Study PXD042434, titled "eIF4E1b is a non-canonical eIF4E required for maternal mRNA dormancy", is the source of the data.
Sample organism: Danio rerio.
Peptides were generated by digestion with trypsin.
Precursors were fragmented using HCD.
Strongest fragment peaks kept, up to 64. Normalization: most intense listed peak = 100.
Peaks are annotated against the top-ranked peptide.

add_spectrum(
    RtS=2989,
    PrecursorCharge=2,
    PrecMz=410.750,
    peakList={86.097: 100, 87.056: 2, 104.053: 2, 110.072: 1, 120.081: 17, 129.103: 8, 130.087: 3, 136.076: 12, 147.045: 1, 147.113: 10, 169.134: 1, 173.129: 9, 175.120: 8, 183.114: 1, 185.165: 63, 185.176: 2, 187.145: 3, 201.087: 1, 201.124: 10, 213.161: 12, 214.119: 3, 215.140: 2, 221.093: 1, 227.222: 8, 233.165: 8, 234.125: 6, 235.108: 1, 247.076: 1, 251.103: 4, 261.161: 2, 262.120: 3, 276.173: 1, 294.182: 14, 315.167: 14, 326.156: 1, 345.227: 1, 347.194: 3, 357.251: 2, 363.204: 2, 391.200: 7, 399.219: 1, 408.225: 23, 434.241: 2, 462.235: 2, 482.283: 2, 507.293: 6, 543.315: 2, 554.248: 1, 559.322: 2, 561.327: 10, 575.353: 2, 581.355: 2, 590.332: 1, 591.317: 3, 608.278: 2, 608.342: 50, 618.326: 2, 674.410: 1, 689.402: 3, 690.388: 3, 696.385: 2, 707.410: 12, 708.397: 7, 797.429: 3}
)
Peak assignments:
- 147.11: y(1)
- 294.18: y(2)
- 408.23: y(3)
- 507.29: y(4)
- 608.34: y(5)
- 707.41: y(6)
- 213.16: b(2)
- 129.10: y(1)-H2O
- 130.09: y(1)-NH3
- 276.17: y(2)-H2O
- 391.20: y(3)-NH3
- 590.33: y(5)-H2O
- 591.32: y(5)-NH3
- 689.40: y(6)-H2O
- 690.39: y(6)-NH3
- 185.17: a(2)
- 173.13: internal VT-CO
- 183.11: internal VT-H2O
- 201.12: internal VT
- 214.12: internal VN
- 234.13: internal NF-CO
- 262.12: internal NF
- 315.17: internal TVN
- 462.24: internal TVNF
- 86.10: immonium L/I
- 87.06: immonium N
- 120.08: immonium F
Likeliest peptide: LVTVNFK
How sure: firm, 99%
Mods: none
Molecular formula: C39H65N9O10
Calculated mass: 819.4854 Da
Intensity explained: 78%
Source protein: Phosphatidylinositol transfer protein alpha isoform (pitpnaa, Q803U3)
Location: 195-201
Organism: Danio rerio